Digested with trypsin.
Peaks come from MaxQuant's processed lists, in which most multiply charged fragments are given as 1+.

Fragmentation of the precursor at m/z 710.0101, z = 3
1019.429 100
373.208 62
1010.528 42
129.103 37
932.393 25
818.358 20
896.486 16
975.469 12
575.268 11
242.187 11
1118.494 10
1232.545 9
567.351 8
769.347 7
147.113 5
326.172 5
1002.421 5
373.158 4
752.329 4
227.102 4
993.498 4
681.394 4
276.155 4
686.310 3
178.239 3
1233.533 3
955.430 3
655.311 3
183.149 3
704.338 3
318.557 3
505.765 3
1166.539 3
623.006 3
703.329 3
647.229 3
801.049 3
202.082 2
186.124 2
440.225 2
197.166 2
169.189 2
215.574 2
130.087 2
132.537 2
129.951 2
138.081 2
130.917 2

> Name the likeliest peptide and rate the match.
1. KLPLDNSQNVSNDQSDPEK	0.99

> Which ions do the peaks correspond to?
147.11 (y1) | 276.16 (y2) | 373.21 (y3) | 575.27 (y5) | 703.33 (y6) | 818.36 (y7) | 932.39 (y8) | 1019.43 (y9) | 1118.49 (y10) | 1232.55 (y11) | 242.19 (b2) | 567.35 (b5) | 681.39 (b6) | 896.49 (b8) | 1010.53 (b9) | 505.77 (b9++) | 129.10 (y1-H2O) | 130.09 (y1-NH3) | 993.50 (b9-NH3) | 704.34 (parent-NH3+++) | 202.08 (internal NS) | 227.10 (internal PE) | 326.17 (internal PLD)